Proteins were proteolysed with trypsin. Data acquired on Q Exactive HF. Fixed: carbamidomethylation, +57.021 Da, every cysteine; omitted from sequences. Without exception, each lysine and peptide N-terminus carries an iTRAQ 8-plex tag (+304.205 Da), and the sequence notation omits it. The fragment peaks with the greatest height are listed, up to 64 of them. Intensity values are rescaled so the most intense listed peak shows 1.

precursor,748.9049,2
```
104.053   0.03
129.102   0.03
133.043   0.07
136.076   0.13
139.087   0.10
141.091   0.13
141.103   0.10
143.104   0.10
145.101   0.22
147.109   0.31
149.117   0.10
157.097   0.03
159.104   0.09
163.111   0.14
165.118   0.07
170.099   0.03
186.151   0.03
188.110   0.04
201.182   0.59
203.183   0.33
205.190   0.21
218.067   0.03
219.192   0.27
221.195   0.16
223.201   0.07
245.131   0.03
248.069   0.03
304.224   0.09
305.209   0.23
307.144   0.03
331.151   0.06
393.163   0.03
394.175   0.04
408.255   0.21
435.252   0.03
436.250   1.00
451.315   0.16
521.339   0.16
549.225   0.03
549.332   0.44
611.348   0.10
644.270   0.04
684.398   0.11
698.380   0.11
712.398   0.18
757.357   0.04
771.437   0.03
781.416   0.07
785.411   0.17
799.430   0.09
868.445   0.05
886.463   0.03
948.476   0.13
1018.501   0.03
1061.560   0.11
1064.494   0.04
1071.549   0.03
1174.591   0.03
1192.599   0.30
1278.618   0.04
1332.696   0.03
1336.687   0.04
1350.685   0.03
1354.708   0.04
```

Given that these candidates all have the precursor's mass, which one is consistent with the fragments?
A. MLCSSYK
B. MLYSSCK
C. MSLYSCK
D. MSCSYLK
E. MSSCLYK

It's B: MLYSSCK. Matched ions (b and y): 5 for A, 11 for B, 7 for C, 3 for D and 3 for E.

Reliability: confident, 99%
Explained peaks:
* 104.053 = imm(M)
* 133.043 = imm(C(cam))
* 136.076 = imm(Y)
* 248.069 = int(SC)
* 408.255 = a1
* 436.250 = b1
* 451.315 = y1
* 521.339 = a2
* 549.332 = b2
* 611.348 = y2
* 684.398 = a3
* 698.380 = y3
* 712.398 = b3
* 771.437 = a4
* 781.416 = b4-H2O
* 785.411 = y4
* 799.430 = b4
* 868.445 = b5-H2O
* 886.463 = b5
* 948.476 = y5
* 1061.560 = y6